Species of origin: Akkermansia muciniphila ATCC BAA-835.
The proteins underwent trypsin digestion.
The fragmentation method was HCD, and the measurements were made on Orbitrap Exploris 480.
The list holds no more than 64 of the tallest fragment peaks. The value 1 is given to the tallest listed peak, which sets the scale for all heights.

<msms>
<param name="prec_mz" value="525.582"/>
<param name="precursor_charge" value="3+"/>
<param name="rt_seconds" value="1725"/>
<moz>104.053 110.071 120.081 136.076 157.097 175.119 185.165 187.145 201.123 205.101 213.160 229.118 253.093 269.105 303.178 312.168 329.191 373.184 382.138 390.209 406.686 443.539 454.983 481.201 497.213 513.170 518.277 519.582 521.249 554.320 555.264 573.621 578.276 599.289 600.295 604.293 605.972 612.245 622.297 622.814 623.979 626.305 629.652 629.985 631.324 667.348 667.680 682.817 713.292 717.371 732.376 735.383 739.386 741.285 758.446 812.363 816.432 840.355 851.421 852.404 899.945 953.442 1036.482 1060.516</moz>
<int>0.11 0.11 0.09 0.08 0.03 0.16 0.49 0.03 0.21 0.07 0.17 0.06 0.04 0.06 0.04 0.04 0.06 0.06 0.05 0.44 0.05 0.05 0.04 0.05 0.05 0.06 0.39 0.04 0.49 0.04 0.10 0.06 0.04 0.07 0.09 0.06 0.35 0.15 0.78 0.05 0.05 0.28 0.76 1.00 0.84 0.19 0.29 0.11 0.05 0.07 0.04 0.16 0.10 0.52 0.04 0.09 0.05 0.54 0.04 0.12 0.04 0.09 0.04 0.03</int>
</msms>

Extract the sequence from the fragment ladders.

With m/z 525.582 and charge 3+, the precursor has a neutral mass of 1573.724 Da.

y ions, from the C-terminus, starting at water plus a proton (19.018):
y1 175.119: +156.101 = R
y2 303.178: +128.059 = Q
y3 390.209: +87.031 = S
y4 521.249: +131.040 = M
y5 622.297: +101.048 = T
y6 735.383: +113.086 = L/I
Interval from the last y ion to the full peptide (MH+): 839.35 = an unassigned stretch

b ions, from the N-terminus, starting at a proton (1.007):
b2 229.118: +228.111 = a gap that could be D + L/I, or E + V, or M + P
b4 497.213: +268.095 = a gap that could be H + M
b5 612.245: +115.032 = D
b6 741.285: +129.040 = E
b7 840.355: +99.070 = V
b8 953.442: +113.087 = L/I

Putting the steps together: [gap 228.111][gap 268.095]DEVLTMSQR. This is not a full sequence. Any L could be I.

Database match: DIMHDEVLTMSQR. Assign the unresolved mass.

Gap 228.111 -> DI (228.111)
Gap 268.095 -> MH (268.099)
The whole peptide comes to 1573.723 Da, against 1573.724 measured.

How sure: 0.99
Interpreted peaks: 622.297 = y5; 840.355 = b7; 741.285 = b6; 521.249 = y4; 390.209 = y3; 201.123 = a2; 735.383 = y6; 175.119 = y1; 612.245 = b5; 104.053 = M immonium; 110.071 = H immonium; 812.363 = a7; 953.442 = b8; 717.371 = y6-H2O; 599.289 = y10-H2O^2; 604.293 = y5-H2O; 229.118 = b2; 373.184 = y3-NH3; 497.213 = b4; 713.292 = a6; 481.201 = internal HDEV; 382.138 = internal HDE; 816.432 = y7-H2O; 303.178 = y2; 519.582 = parent-H2O^3; 1036.482 = b9-H2O; 1060.516 = y9-H2O